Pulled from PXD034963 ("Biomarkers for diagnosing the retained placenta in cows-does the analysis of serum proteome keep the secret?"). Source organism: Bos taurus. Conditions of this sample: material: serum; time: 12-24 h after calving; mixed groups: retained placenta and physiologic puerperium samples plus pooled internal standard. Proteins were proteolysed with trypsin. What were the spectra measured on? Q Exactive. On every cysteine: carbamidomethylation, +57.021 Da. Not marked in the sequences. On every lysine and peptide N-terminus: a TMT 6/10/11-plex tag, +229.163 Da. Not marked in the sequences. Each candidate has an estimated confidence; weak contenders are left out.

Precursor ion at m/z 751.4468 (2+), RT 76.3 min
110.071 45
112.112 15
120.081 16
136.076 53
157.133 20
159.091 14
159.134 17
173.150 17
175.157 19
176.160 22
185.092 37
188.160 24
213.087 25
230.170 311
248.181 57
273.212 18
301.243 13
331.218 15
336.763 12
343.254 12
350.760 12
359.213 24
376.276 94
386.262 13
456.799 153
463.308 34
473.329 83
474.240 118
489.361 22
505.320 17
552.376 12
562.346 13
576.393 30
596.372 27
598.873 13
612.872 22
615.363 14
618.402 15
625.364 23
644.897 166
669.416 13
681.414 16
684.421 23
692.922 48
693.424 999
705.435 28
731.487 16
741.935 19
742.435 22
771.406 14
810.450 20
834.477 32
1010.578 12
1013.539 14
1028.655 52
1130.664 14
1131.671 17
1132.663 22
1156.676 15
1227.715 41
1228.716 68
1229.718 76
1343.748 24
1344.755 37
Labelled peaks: 230.170 = whole tag, 331.218 = a1, 359.213 = b1, 376.276 = y1, 474.240 = b2, 489.361 = y2, 618.402 = y3, 731.487 = y4, 742.435 = precursor-H2O^2, 771.406 = b5, 1013.539 = b7, 1028.655 = y7
Proposed peptide: EDPTVLELK, probability 0.90
Molecular formula: C62[13C]8H118N12[15N]2O21; Precursor mass error: -1.0 ppm; Explained intensity: 22%; Backbone bonds with an ion: 6 of 8; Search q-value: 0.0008; Source protein: Paraoxonase (PON1, Q2KIW1); Species: Bos taurus; Neutral mass: 1500.879 Da; Order taken from the database: P3-V5